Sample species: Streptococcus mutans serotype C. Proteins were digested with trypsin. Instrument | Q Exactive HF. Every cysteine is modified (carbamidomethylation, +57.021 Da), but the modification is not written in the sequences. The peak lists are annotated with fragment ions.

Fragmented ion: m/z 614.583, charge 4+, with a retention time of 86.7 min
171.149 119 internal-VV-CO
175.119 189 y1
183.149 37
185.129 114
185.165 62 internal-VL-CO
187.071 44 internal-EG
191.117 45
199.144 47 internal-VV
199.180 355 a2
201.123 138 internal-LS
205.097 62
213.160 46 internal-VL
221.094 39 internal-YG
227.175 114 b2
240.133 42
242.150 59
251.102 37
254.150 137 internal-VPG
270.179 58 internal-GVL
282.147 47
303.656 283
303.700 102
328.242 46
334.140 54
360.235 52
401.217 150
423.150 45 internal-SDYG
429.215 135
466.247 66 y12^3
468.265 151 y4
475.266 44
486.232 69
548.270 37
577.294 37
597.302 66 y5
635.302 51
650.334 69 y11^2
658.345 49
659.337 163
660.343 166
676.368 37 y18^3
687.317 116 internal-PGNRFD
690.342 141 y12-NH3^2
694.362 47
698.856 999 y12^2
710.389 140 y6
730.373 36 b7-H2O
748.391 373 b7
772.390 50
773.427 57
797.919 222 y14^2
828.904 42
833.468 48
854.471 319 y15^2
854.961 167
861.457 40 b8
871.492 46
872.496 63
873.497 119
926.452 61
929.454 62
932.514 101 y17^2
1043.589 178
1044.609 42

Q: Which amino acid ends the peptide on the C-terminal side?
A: R, arginine.

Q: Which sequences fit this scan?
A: LLSDYGVLVVPGNRFDIEGHVR, probability 0.99

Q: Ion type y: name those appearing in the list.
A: y1, y4, y5, y6, y11, y12, y14, y15, y17 and y18.